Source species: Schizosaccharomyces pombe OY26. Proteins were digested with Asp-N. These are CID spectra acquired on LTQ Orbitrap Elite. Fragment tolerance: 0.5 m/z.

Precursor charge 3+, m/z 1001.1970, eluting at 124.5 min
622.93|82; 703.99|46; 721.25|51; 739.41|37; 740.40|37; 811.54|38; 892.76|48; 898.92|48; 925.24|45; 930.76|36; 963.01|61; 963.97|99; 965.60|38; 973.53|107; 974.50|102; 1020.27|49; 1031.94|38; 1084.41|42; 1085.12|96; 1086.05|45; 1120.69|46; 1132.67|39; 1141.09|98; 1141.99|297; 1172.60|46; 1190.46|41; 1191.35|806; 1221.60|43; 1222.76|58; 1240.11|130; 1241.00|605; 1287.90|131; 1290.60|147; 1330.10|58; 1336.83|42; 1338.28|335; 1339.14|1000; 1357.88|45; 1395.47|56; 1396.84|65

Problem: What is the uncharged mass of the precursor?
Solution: 3000.569 Da, obtained as 3 × (m/z − 1.00728).

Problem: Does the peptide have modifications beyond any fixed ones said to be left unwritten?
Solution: No.

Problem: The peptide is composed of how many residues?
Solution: Its length is 27 residues.

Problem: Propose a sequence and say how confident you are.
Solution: DPNPVVVLENEILYGKTFPISKEALSE
Reliability: confident

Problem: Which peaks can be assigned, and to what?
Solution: y9 = 973.53, y10 = 1120.69, y11 = 1221.60, y13(2+) = 703.99, y18(2+) = 1020.27, y20(2+) = 1141.09, y22(2+) = 1240.11, y24(2+) = 1338.28, y25(2+) = 1395.47, b7 = 721.25

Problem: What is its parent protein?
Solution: Pyruvate dehydrogenase E1 component subunit beta, mitochondrial (pdb1, Q09171), residues 198 to 224.

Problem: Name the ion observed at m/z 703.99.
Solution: m/z 703.99 is y13(2+): the last 13 residues (GKTFPISKEALSE), charge 2+.

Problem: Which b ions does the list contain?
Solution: b7.

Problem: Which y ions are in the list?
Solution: y9, y10, y11, y13, y18, y20, y22, y24 and y25.